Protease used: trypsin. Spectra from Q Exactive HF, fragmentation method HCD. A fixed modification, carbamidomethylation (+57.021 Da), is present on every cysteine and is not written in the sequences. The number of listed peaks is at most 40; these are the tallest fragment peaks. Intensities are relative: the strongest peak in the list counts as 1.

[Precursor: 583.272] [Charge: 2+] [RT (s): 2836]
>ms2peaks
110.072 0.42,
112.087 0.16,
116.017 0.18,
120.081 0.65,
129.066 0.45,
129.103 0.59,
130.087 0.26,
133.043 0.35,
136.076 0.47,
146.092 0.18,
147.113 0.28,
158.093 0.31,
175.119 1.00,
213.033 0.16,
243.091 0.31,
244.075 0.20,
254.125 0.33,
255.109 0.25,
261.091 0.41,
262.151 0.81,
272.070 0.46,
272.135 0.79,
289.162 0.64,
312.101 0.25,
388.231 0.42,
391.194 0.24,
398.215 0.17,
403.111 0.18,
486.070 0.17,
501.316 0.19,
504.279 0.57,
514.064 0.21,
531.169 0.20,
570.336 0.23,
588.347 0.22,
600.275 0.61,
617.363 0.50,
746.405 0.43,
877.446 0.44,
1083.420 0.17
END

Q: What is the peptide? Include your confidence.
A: QCMEIIESR, probability 0.99

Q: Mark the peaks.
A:
  112.087 Imm-R-NH3
  133.043 Imm-C(cam)
  158.093 y1-NH3
  175.119 y1
  262.151 y2
  272.070 b2-NH3
  391.194 y3
  403.111 b3-NH3
  504.279 y4
  531.169 b4-H2O
  617.363 y5
  746.405 y6
  877.446 y7

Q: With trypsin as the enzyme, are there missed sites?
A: No missed cleavages.

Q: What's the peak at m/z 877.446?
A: At m/z 877.446 the ion is y7, which denotes the last 7 residues (MEIIESR), charge 1+.